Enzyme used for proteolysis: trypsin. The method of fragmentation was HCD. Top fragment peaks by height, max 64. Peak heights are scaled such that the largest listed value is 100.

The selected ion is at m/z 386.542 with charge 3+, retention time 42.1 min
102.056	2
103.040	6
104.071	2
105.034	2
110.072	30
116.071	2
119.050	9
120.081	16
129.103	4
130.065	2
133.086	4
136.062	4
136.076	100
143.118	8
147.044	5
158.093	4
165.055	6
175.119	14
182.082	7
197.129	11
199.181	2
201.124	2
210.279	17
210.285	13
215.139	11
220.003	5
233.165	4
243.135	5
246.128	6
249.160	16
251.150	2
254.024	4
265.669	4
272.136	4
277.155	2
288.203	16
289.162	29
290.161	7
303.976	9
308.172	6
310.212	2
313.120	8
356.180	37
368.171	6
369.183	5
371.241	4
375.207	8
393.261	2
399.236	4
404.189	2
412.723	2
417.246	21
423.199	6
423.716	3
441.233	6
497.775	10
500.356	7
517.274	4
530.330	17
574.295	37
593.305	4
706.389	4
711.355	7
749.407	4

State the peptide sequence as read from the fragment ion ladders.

Precursor at m/z 386.542 and 3+, hence neutral mass 1156.604 Da.

With water plus a proton (19.018) as the starting point, the y ladder from the C-terminus reads:
y1 175.119: +156.101 = R
y2 289.162: +114.043 = N
y3 404.189: +115.027 = D
y4 517.274: +113.085 = L/I
y5 574.295: +57.021 = G
y6 711.355: +137.060 = H
Last y ion to MH+: 446.26 = unidentified residues

Result: [446.26 Da]HGLDNR, incomplete where a mass is shown. L = Leu or Ile.

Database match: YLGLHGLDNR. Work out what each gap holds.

- YLGL: calculated 446.253, observed 446.26
Whole peptide: calculated 1156.599 Da, measured 1156.604.

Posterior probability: 0.99
Peak identities: immonium H (110.072) | immonium Y (136.076) | y1-NH3 (158.093) | y1 (175.119) | a2 (249.160) | LH internal (251.150) | y2-NH3 (272.136) | b2 (277.155) | y2 (289.162) | GLH internal (308.172) | y6^2+ (356.180) | y3 (404.189) | y7^2+ (412.723) | HGLD internal (423.199) | y8^2+ (441.233) | y9^2+ (497.775) | y4 (517.274) | y5 (574.295) | y6 (711.355)